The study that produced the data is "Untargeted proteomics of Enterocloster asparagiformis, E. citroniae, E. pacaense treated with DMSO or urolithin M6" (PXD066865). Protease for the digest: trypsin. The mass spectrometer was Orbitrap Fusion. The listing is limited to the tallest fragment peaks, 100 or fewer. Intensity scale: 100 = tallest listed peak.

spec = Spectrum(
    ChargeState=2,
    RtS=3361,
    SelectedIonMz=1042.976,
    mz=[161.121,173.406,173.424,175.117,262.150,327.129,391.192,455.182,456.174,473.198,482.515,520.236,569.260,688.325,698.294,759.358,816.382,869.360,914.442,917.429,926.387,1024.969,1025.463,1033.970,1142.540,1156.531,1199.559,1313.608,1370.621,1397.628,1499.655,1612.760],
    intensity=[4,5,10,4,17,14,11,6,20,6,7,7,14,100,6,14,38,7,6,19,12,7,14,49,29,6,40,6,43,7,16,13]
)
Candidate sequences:
1. QSGAELEGNGPQTGAPAEESR, secure
PTMs: none
Elemental formula: C83H133N27O36
Calculated monoisotopic mass: 2083.9407 Da
Explained intensity: 89%
Cleavages seen: 14 of 20
Taxon: [Clostridium] asparagiforme
Residues whose order the peaks leave open: Q1-E5, P11-Q12, P16-A17
Peak labels:
175.117 y1
262.150 y2
327.129 b4-NH3
391.192 y3
455.182 b5-H2O
456.174 b5-NH3
473.198 b5
520.236 y4
569.260 b6-NH3
688.325 y6
698.294 b7-NH3
759.358 y7
816.382 y8
869.360 b9-NH3
917.429 y9
926.387 b10-NH3
1033.970 prec-H2O^2
1142.540 y11
1199.559 y12
1313.608 y13
1370.621 y14
1397.628 b15
1499.655 y15
1612.760 y16